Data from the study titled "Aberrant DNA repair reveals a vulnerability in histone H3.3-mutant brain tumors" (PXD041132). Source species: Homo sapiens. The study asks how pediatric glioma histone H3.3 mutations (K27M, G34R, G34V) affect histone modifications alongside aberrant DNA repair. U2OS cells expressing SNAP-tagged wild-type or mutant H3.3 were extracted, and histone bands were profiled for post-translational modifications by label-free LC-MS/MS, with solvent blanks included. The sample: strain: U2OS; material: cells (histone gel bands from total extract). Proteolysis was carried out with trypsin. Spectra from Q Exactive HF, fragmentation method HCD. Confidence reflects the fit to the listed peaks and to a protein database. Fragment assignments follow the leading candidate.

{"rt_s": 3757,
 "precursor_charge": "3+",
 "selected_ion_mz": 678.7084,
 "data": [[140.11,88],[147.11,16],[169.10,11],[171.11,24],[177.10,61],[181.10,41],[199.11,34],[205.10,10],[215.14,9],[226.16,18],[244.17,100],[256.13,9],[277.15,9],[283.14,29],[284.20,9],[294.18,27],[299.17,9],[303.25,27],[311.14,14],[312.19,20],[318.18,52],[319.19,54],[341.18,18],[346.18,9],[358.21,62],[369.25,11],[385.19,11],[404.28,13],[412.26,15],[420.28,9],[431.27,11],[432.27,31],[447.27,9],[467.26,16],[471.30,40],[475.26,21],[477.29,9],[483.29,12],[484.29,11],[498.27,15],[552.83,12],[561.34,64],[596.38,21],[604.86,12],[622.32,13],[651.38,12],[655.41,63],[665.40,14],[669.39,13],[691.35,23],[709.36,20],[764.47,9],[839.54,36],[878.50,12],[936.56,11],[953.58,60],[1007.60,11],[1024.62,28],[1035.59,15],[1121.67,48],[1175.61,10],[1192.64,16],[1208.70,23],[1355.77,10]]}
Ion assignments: 147.11: y1 +K, 244.17: y2 +P, 358.21: y3 +N, 471.30: y4 +L, 655.41: y5 +K[Propionyl], 839.54: y6 +K[Propionyl], 420.28: y6^2, 953.58: y7 +N, 477.29: y7^2, 1024.62: y8 +A, 1121.67: y9 +P, 561.34: y9^2, 1208.70: y10 +S, 604.86: y10^2, 1355.77: y11 +F, 205.10: b2 +GF, 226.16: y2-H2O, 341.18: y3-NH3, 936.56: y7-NH3, 1007.60: y8-NH3, 552.83: y9-NH3^2, 669.39: y11-H2O^2, 385.19: b4-H2O, 498.27: b5-H2O, 177.10: a2, 169.10: PA internal, 171.11: PT-CO internal, 181.10: PT-H2O internal, 199.11: PT internal, 215.14: TI internal, 256.13: SPA internal, 277.15: IY internal, 283.14: YF-CO internal, 294.18: PTI-H2O internal, 299.17: NK[Propionyl] internal, 311.14: YF internal, 312.19: PTI internal, 346.18: FPT internal, 369.25: K[Propionyl]K[Propionyl] internal, 412.26: K[Propionyl]LN internal, 467.26: PANK[Propionyl] internal, 475.26: PTIY internal, 483.29: NK[Propionyl]K[Propionyl] internal, 596.38: NK[Propionyl]K[Propionyl]L internal, 622.32: PTIYF internal, 709.36: PTIYFS internal, 764.47: PANK[Propionyl]K[Propionyl]L internal
Rank 1: GFPTIYFSPANK[Propionyl]K[Propionyl]LNPK
Conf.: highly likely
Formula: C98H148N22O25; Explained intensity: 74%; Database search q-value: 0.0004; Protein match: Protein disulfide-isomerase A3 (PDIA3, P30101); Residues: 449-465; Taxon: Homo sapiens; Precursor neutral mass: 2033.103 Da